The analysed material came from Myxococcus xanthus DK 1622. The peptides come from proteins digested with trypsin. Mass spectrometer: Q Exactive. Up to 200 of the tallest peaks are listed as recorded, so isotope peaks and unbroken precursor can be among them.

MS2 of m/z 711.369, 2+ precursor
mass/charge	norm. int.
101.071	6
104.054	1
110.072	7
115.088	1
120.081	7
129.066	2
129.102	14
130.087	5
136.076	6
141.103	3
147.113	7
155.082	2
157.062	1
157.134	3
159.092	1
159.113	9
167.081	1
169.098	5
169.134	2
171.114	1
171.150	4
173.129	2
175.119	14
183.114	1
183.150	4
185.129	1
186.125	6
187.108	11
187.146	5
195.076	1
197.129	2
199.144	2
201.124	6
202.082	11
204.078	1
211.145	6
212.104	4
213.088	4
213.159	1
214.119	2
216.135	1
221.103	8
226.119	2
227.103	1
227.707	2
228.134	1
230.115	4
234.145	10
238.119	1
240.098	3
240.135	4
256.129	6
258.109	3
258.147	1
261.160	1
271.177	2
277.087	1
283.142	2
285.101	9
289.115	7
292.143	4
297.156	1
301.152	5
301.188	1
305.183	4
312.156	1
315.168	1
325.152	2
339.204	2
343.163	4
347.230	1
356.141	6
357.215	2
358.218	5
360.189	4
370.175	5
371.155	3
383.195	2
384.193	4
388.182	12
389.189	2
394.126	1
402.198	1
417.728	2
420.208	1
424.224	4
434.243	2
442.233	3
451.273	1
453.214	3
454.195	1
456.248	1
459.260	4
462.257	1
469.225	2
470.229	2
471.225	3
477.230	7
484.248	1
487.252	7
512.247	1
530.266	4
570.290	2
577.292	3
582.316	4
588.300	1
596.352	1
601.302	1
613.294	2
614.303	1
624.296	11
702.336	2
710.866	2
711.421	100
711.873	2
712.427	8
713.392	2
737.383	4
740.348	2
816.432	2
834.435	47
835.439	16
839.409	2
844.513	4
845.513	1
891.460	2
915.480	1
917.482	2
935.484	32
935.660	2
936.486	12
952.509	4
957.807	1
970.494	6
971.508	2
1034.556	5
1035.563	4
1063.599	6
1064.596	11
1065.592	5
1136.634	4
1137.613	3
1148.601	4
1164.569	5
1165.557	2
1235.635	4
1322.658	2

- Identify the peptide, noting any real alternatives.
  VSSNVTPLFGDASK, probability 0.99

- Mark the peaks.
  147.113 → y1 +K
234.145 → y2 +S
305.183 → y3 +A
420.208 → y4 +D
477.230 → y5 +G
624.296 → y6 +F
737.383 → y7 +L
834.435 → y8 +P
935.484 → y9 +T
1034.556 → y10 +V
1148.601 → y11 +N
1235.635 → y12 +S
1322.658 → y13 +S
187.108 → b2 +VS
388.182 → b4 +SN
487.252 → b5 +V
588.300 → b6 +T
129.102 → y1-H2O
130.087 → y1-NH3
216.135 → y2-H2O
402.198 → y4-H2O
360.189 → y7-H2O 2+
816.432 → y8-H2O
917.482 → y9-H2O
169.098 → b2-H2O
256.129 → b3-H2O
370.175 → b4-H2O
371.155 → b4-NH3
470.229 → b5-NH3
570.290 → b6-H2O
159.113 → a2
459.260 → a5
173.129 → internal-VT-CO
183.114 → internal-VT-H2O
183.150 → internal-PL-CO
186.125 → internal-NV-CO
201.124 → internal-VT
202.082 → internal-SN
211.145 → internal-PL
214.119 → internal-NV
261.160 → internal-LF
283.142 → internal-SNV-H2O
289.115 → internal-SSN
297.156 → internal-NVT-H2O
301.152 → internal-SNV
315.168 → internal-NVT
601.302 → internal-PLFGDA
120.081 → imm F
835.439 → y8 M+1
936.486 → y9 M+1
1035.563 → y10 M+1